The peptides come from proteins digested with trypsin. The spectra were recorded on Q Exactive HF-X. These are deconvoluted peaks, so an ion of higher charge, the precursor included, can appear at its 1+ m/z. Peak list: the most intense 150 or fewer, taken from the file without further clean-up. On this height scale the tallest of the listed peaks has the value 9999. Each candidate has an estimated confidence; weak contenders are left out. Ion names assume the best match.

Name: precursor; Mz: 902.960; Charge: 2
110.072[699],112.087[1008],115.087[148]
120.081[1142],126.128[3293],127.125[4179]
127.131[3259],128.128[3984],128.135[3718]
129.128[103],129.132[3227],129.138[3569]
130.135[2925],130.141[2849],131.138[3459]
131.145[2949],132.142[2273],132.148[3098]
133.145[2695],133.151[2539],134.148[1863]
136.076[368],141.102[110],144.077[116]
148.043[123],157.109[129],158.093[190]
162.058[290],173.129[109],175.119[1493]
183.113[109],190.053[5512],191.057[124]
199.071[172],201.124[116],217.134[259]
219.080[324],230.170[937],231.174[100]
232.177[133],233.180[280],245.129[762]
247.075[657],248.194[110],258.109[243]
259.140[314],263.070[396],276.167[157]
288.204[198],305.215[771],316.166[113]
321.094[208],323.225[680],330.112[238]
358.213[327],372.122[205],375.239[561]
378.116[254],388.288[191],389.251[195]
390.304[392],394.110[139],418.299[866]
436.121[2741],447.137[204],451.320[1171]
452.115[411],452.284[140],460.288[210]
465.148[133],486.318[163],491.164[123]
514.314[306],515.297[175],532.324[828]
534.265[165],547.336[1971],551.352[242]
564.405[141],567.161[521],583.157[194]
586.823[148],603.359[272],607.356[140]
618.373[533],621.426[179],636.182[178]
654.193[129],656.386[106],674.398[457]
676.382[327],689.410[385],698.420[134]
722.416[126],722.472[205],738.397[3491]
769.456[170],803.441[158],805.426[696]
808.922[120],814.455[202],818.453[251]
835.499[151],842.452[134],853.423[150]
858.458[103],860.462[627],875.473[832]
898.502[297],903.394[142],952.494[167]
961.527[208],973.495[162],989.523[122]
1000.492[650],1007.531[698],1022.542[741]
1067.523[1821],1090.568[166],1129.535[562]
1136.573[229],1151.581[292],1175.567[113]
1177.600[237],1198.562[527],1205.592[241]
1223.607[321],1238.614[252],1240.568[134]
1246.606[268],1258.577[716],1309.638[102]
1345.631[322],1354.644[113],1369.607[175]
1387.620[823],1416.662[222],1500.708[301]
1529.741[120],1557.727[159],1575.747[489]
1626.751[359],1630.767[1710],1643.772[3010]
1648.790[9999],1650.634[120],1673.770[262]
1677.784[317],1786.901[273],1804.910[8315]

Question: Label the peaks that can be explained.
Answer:
175.119 y1
276.167 y2
389.251 y3
460.288 y4
607.356 y5
738.397 y6
853.423 y7
1000.492 y8
1129.535 y9
1258.577 y10
1387.620 y11
418.299 b1
547.336 b2
676.382 b3
805.426 b4
952.494 b5
1067.523 b6
1198.562 b7
1345.631 b8
1416.662 b9
1529.741 b10
157.109 y1-H2O
158.093 y1-NH3
259.140 y2-NH3
1240.568 y10-H2O
1369.607 y11-H2O
390.304 a1
1804.910 precursor
112.087 imm R-NH3
120.081 imm F
305.215 cleaved tag
126.128 tag reporter
127.125 tag reporter
127.131 tag reporter
128.128 tag reporter
128.135 tag reporter
129.128 tag reporter
129.132 tag reporter
129.138 tag reporter
130.135 tag reporter
130.141 tag reporter
131.138 tag reporter
131.145 tag reporter
132.142 tag reporter
132.148 tag reporter
133.145 tag reporter
133.151 tag reporter
134.148 tag reporter

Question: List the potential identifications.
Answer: [TMTpro]-LEEEFDMFALTR
Reliability: 99%
Could also be: none

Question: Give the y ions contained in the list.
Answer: y1, y2, y3, y4, y5, y6, y7, y8, y9, y10 and y11.

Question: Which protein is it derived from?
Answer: Target of Myb protein 1 (TOM1, A0A9F2QZ17), residues 368 to 379.